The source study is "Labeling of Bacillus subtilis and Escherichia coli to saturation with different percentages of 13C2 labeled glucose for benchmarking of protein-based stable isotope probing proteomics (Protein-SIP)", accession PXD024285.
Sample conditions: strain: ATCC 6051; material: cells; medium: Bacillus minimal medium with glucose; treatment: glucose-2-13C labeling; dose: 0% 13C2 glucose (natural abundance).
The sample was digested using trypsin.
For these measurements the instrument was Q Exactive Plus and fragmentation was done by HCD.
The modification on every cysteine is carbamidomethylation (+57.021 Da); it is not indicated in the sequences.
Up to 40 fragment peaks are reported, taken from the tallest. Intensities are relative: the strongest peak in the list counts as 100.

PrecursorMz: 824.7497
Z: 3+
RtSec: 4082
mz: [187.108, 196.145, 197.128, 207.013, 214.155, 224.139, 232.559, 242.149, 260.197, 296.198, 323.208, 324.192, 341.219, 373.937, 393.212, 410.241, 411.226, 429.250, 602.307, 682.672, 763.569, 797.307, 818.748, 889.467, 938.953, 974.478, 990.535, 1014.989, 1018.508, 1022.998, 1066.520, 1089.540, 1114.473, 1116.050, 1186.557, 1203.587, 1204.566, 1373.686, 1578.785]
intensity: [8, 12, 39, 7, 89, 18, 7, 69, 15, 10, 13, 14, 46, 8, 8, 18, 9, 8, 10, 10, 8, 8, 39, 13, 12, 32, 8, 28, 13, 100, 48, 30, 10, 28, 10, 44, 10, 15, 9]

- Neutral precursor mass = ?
  2471.227 Da, calculated as (m/z − 1.00728) × 3.

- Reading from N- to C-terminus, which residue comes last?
  Lysine, symbol K.

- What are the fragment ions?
  260.197 y2 +IK; 889.467 y7; 1018.508 y8 +E; 1089.540 y9 +A; 1203.587 y10 +N; 602.307 y10^2+; 1373.686 y12 +GL; 938.953 y17^2+; 974.478 y18^2+ +A; 1022.998 y19^2+ +P; 1066.520 y20^2+ +S; 1116.050 y21^2+ +V; 242.149 b2 +QL; 341.219 b3 +V; 1186.557 y10-NH3; 224.139 b2-H2O; 323.208 b3-H2O; 324.192 b3-NH3; 410.241 b4-H2O; 411.226 b4-NH3; 214.155 a2; 818.748 precursor-H2O^3+; 187.108 internal-VS

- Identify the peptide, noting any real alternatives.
  - QLVSPAGNQGFGLNAEEENKEIK: 99%

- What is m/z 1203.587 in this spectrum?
  The peak at m/z 1203.587 is assigned to y10, which represents the last 10 residues (NAEEENKEIK), charge 1+.